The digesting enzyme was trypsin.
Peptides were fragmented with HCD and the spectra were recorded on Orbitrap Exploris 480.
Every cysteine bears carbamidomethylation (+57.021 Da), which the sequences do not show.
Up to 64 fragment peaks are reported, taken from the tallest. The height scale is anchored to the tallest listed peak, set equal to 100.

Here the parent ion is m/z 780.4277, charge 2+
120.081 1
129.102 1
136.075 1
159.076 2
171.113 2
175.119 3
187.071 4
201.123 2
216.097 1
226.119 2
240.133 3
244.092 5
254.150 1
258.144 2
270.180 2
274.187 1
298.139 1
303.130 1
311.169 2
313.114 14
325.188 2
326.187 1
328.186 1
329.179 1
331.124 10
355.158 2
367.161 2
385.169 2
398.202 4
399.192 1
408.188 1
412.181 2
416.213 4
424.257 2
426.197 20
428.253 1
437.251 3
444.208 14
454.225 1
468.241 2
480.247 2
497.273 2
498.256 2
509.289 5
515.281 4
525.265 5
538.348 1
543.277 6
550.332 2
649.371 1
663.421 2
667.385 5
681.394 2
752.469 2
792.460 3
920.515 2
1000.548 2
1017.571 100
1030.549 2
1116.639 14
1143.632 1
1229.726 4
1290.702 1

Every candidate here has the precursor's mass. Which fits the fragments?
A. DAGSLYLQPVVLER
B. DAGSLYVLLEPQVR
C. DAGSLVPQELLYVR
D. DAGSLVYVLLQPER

C
Matched b and y ions per candidate: 7 for A, 8 for B, 16 for C and 10 for D.

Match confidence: very strong
Assignments: 136.075 imm(Y), 159.076 a2, 175.119 y1, 187.071 b2, 201.123 internal-SL, 216.097 a3, 226.119 internal-PQ, 240.133 internal-GSL-H2O, 244.092 b3, 258.144 internal-GSL, 274.187 y2, 303.130 a4, 313.114 b4-H2O, 325.188 internal-VPQ, 329.179 internal-AGSL, 331.124 b4, 355.158 internal-PQE, 416.213 a5, 426.197 b5-H2O, 437.251 y3, 444.208 b5, 509.289 y8²⁺, 515.281 a6, 525.265 b6-H2O, 543.277 b6, 550.332 y4, 663.421 y5, 792.460 y6, 920.515 y7, 1000.548 y8-NH3, 1017.571 y8, 1116.639 y9, 1229.726 y10